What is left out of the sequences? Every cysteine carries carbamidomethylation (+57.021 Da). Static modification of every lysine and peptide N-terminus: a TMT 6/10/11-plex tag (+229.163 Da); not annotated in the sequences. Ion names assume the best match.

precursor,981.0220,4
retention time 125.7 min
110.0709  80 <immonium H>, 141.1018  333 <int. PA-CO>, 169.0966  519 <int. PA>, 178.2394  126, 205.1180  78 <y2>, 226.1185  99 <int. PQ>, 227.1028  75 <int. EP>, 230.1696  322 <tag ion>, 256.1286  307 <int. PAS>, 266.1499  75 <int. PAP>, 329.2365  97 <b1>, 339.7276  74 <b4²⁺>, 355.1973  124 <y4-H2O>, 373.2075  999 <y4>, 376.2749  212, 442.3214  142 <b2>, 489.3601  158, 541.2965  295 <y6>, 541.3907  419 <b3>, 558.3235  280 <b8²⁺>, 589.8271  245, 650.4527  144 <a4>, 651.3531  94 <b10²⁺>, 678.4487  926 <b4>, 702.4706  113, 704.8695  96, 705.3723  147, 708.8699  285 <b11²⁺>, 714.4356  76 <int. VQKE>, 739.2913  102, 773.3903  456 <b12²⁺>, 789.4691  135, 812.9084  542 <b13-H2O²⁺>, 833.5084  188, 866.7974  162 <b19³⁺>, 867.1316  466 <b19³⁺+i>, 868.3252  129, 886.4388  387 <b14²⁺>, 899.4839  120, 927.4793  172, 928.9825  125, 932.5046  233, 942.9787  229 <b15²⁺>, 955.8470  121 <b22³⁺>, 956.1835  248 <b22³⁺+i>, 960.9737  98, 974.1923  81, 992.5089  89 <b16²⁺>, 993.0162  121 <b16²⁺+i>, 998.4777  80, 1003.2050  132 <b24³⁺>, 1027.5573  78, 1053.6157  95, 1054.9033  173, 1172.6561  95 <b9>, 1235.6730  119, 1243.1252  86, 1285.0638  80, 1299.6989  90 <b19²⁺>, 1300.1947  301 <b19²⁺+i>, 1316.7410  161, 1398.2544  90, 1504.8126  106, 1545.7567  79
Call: VLVHPPQDGEDEPELVQKEPVAAAATAEPAPASV picked at isotope +1 - 0.80; else VLVHPPQDGEDEPELVQ(+0.98)KEPVAAAATAEPAPASV - 0.10
Deamidation and a 13C precursor both add about 1 Da.
Organism: Felis catus | Measured neutral mass: 3920.059 Da (M+1 peak)

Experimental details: Sample: Felis catus. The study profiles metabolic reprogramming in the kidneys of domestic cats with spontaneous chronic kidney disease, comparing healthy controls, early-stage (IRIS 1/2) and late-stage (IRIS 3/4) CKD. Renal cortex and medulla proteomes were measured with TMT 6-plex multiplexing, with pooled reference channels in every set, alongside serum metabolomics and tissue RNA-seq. Proteolytic enzyme: trypsin. The mass spectrometer used for acquisition was Orbitrap Fusion Lumos.